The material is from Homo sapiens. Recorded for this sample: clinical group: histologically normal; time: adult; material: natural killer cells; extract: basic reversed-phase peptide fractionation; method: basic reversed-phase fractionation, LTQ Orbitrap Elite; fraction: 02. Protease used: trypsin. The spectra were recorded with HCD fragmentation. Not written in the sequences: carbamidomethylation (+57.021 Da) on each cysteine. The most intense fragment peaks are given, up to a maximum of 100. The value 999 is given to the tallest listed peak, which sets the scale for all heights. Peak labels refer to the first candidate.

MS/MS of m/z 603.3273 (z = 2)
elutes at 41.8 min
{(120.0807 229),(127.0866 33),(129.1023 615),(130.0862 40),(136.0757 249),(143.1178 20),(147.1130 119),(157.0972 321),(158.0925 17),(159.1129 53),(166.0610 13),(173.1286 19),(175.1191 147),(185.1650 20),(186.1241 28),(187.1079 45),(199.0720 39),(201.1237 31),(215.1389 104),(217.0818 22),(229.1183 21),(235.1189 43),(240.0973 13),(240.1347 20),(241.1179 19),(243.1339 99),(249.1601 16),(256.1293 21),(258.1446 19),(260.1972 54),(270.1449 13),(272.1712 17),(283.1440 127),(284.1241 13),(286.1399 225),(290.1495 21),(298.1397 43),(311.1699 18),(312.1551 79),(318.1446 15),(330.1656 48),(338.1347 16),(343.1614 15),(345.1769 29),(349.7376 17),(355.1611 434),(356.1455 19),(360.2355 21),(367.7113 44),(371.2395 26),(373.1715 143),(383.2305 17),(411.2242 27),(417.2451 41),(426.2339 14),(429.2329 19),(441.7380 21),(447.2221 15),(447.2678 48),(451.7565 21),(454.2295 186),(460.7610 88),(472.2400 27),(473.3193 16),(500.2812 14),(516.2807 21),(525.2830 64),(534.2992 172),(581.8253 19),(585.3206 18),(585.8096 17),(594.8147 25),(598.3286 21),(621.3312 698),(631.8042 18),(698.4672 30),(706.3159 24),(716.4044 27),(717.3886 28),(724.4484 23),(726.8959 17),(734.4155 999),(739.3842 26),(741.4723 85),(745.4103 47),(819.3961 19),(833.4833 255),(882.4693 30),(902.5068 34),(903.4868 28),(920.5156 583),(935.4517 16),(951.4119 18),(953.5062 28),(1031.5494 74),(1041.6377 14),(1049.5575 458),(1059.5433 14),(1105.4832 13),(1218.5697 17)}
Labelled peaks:
- y1 +R, 175.1191
- y3 +GK, 360.2355
- y4 +S, 447.2678
- y5 +S, 534.2992
- y6 +S, 621.3312
- y6^2, 311.1699
- y7 +L, 734.4155
- y7^2, 367.7113
- y8 +V, 833.4833
- y8^2, 417.2451
- y9 +S, 920.5156
- y9^2, 460.7610
- y10 +E, 1049.5575
- y10^2, 525.2830
- b1 +(+43.01)-I, 157.0972
- b2 +E, 286.1399
- b3 +S, 373.1715
- b4 +V, 472.2400
- b5 +L, 585.3206
- y1-NH3, 158.0925
- y7-H2O, 716.4044
- y7-NH3, 717.3886
- y9-H2O, 902.5068
- y9-NH3, 903.4868
- y9-H2O^2, 451.7565
- b3-H2O, 355.1611
- b4-H2O, 454.2295
- a1, 129.1023
- a2, 258.1446
- a3, 345.1769
- p-NH3^2, 594.8147
- int(SV-CO), 159.1129
- int(LS-CO), 173.1286
- int(GK), 186.1241
- int(SV), 187.1079
- int(ES-H2O), 199.0720
- int(LS), 201.1237
- int(ES), 217.0818
- int(ESVL), 429.2329
Peptide call: (+43.01)-IESVLSSSGKR
Confidence: almost certain
Close rivals: none
Molecular formula: C49H88N16O19 | Theoretical neutral mass: 1204.6412 Da | Share of listed intensity explained: 72% | Backbone bonds with an ion: 9 of 10 | Source protein: Ganglioside GM2 activator (GM2A, P17900) | Location: 170-180 | Observed mass: 1204.640 Da | Residues whose order the peaks leave open: G9-K10